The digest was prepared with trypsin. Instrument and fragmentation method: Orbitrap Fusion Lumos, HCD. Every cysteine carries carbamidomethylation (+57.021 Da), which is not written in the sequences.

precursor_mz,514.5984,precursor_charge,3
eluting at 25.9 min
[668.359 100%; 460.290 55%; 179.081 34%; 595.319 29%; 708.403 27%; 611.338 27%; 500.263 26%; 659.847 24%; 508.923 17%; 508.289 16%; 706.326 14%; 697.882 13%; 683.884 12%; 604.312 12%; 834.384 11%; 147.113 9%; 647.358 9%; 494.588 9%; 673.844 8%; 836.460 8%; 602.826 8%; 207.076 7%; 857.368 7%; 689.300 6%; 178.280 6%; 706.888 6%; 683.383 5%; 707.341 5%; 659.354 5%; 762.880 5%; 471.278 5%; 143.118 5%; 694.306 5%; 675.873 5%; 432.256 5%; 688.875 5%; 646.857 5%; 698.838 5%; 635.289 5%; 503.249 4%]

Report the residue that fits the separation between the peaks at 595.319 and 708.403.
Gap 113.084: leucine or isoleucine (L/I), residue mass 113.084.

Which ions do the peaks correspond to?
668.359,y11++
179.081,a1
595.319,y4
708.403,y5
611.338,y10++
659.847,y11-NH3++
508.923,precursor-NH3+++
706.326,b6
834.384,b7
147.113,y1
836.460,y6
602.826,y10-NH3++
207.076,b1
689.300,b6-NH3
659.354,y11-H2O++
432.256,y3
635.289,b5

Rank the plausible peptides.
- (carb)-YNSRAAQLYREK: 0.90

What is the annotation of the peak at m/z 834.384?
m/z 834.384, ion b7, the first 7 residues (YNSRAAQ), charge 1+.

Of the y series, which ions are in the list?
y1, y3, y4, y5, y6, y10 and y11.

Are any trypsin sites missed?
2 (after R4 and R10).